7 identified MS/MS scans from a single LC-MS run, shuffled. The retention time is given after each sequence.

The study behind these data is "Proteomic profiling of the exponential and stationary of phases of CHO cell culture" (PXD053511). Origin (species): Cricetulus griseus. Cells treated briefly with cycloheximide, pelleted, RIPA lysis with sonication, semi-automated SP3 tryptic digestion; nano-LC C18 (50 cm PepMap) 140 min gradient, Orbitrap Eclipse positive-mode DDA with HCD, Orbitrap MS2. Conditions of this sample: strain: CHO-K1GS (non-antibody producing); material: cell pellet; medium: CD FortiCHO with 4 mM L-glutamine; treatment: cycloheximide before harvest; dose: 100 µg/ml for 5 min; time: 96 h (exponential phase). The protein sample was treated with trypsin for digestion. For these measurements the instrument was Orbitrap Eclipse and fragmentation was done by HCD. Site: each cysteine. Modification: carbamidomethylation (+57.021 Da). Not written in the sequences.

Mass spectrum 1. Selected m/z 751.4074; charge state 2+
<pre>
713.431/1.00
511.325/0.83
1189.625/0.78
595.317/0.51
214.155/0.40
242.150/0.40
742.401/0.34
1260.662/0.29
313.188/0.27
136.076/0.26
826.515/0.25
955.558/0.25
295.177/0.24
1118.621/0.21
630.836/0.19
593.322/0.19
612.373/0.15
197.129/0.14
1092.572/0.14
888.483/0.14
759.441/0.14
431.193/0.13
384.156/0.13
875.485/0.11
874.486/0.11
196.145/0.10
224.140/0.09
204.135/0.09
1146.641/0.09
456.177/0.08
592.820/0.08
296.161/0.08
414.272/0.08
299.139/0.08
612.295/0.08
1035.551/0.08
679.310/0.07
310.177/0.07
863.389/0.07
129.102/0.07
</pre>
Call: QIAPGFEFTPPLGK
Conf.: 0.99
Peaks accounted for:
  129.102 y1-H2O
  204.135 y2
  214.155 a2
  224.140 b2-H2O
  242.150 b2
  295.177 b3-H2O
  296.161 b3-NH3
  313.188 b3
  414.272 y4
  431.193 int(PGFE)
  511.325 y5
  595.317 y11^2+
  612.373 y6
  630.836 y12^2+
  679.310 int(PGFEFT)
  742.401 precursor-H2O^2+
  759.441 y7
  888.483 y8
  1035.551 y9
  1092.572 y10
  1189.625 y11
  1260.662 y12
Apparently also in the isolation window: GYYYEIPSIGAIR (2+, m/z 751.39): b3 384.156, y7 713.431, y8 826.515, y9 955.558, y10 1118.621
RT (min): 83.2

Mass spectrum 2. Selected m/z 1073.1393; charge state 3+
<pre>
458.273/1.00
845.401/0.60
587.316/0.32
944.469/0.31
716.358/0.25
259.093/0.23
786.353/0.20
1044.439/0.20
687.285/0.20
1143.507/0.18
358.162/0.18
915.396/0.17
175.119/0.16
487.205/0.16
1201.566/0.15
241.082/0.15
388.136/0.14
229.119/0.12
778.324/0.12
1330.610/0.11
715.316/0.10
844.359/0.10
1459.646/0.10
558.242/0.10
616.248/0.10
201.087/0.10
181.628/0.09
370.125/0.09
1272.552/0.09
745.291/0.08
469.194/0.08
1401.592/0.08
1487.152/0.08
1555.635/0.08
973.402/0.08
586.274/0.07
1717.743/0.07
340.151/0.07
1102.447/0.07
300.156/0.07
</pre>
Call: AEVEEEVEEVEEVEEEEEQVEEEPSVR
Conf.: 0.99
Peaks accounted for:
  175.119 y1
  201.087 b2
  229.119 int(EV)
  241.082 int(EE-H2O)
  259.093 int(EE)
  300.156 b3
  340.151 int(EVE-H2O)
  358.162 int(EVE)
  370.125 int(EEE-H2O)
  388.136 int(EEE)
  458.273 y4
  487.205 int(EVEE)
  558.242 b5
  587.316 y5
  687.285 b6
  716.358 y6
  786.353 b7
  845.401 y7
  915.396 b8
  944.469 y8
  1044.439 b9
  1143.507 b10
  1201.566 y10
  1272.552 b11
  1330.610 y11
  1401.592 b12
  1459.646 y12
  1717.743 y14
RT (min): 94.5

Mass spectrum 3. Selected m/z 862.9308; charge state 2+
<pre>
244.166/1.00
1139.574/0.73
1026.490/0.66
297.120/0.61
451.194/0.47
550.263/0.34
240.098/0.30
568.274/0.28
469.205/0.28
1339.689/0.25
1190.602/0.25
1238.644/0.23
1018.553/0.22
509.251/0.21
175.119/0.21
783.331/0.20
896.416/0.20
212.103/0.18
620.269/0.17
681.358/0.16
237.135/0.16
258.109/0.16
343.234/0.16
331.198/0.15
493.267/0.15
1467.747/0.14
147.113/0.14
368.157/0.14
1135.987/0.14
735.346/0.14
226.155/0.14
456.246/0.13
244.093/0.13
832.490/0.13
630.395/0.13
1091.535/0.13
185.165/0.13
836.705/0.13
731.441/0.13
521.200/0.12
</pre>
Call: EQGATVLYGGDQYVPK
Conf.: 0.99
Peaks accounted for:
  147.113 y1
  226.155 y2-H2O
  240.098 b2-H2O
  244.093 int(DQ)
  244.166 y2
  258.109 b2
  297.120 b3-H2O
  343.234 y3
  368.157 b4-H2O
  469.205 b5-H2O
  568.274 b6-H2O
  681.358 b7-H2O
  1026.490 y9
  1139.574 y10
  1238.644 y11
  1339.689 y12
  1467.747 y14
RT (min): 60.2

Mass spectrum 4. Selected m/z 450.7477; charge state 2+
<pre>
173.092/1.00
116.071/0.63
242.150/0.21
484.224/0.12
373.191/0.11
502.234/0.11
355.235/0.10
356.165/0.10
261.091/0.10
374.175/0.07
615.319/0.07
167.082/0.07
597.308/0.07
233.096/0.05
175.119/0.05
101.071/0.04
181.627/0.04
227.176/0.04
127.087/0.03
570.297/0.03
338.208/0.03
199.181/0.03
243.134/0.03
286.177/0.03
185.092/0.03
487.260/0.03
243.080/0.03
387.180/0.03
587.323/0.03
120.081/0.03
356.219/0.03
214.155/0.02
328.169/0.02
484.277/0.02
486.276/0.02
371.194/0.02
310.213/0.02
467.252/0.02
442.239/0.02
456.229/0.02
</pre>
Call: EMLQLLGP
Conf.: 0.99
Peaks accounted for:
  101.071 imm. Q
  116.071 y1
  173.092 y2
  199.181 int(LL-CO)
  214.155 int(LQ-CO)
  227.176 int(LL)
  233.096 a2
  242.150 int(LQ)
  243.080 b2-H2O
  261.091 b2
  286.177 y3
  355.235 int(LQL)
  356.165 b3-H2O
  373.191 int(MLQ)
  374.175 b3
  442.239 precursor-NH3^2+
  484.224 b4-H2O
  486.276 int(MLQL)
  502.234 b4
  587.323 a5
  597.308 b5-H2O
  615.319 b5
RT (min): 94.8

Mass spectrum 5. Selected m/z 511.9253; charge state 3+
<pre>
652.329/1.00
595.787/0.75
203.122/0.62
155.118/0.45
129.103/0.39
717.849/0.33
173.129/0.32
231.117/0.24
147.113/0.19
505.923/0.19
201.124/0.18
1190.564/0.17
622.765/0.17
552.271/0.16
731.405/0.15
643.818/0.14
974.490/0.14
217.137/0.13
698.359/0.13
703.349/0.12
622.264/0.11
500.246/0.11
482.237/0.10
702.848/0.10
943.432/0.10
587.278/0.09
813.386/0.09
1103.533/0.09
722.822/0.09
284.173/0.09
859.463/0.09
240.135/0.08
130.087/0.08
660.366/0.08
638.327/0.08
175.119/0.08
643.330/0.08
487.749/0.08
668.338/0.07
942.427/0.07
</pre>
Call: VMISEDQAQEQKK
Conf.: 0.99
Peaks accounted for:
  129.103 y1-H2O
  130.087 y1-NH3
  147.113 y1
  173.129 int(IS-CO)
  201.124 int(IS)
  203.122 a2
  231.117 b2
  487.749 y8^2+
  505.923 precursor-H2O^3+
  552.271 y9^2+
  587.278 y10-NH3^2+
  595.787 y10^2+
  643.818 y11-NH3^2+
  652.329 y11^2+
  660.366 y5
  717.849 y12^2+
  731.405 y6
  859.463 y7
  974.490 y8
  1103.533 y9
  1190.564 y10
Apparently also in the isolation window: EKGNAVSIDGEEDSGGNVHK (4+, m/z 511.24): y2 284.173, b5 500.246, y7 698.359, y8 813.386, y9 942.427
RT (min): 17.8

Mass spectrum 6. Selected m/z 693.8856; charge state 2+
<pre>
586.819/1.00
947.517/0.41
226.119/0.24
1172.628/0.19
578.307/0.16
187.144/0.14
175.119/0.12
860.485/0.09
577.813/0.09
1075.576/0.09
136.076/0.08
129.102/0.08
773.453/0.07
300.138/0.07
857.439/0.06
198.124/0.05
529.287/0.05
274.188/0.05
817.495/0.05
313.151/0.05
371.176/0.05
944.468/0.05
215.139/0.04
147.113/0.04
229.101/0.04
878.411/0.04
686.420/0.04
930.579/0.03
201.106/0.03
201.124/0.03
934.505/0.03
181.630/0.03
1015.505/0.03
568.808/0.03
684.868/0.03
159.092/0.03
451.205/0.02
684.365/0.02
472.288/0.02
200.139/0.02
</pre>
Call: TLPQSSSVAEVLR
Conf.: 0.99
Peaks accounted for:
  175.119 y1
  187.144 a2
  198.124 int(PQ-CO)
  215.139 b2
  226.119 int(PQ)
  313.151 int(PQS)
  529.287 y10-H2O^2+
  577.813 y11-H2O^2+
  578.307 y11-NH3^2+
  586.819 y11^2+
  686.420 y6
  773.453 y7
  860.485 y8
  947.517 y9
  1075.576 y10
  1172.628 y11
RT (min): 58.3

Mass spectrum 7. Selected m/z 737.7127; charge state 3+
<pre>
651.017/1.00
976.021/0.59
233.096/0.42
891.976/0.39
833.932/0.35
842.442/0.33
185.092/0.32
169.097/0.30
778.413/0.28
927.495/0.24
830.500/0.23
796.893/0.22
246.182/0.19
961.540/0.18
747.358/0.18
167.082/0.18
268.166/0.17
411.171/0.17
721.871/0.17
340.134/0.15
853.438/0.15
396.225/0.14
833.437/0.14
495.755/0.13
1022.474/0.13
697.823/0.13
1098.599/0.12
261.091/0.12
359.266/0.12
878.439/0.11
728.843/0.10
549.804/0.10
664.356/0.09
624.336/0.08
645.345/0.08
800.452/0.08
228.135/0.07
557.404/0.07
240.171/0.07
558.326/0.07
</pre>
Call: EMPAVQLDTQHMGTDVVIVK
Conf.: 0.99
Peaks accounted for:
  169.097 int(PA)
  228.135 int(VQ)
  233.096 a2
  246.182 y2
  261.091 b2
  268.166 int(PAV)
  340.134 b3-H2O
  359.266 y3
  396.225 int(PAVQ)
  411.171 b4-H2O
  549.804 y10^2+
  557.404 y5
  624.336 int(PAVQLD)
  651.017 y18^3+
  664.356 y12^2+
  721.871 y13^2+
  778.413 y14^2+
  830.500 y8
  833.437 y15-H2O^2+
  833.932 y15-NH3^2+
  842.442 y15^2+
  891.976 y16^2+
  927.495 y17^2+
  961.540 y9
  976.021 y18^2+
  1098.599 y10
RT (min): 74.7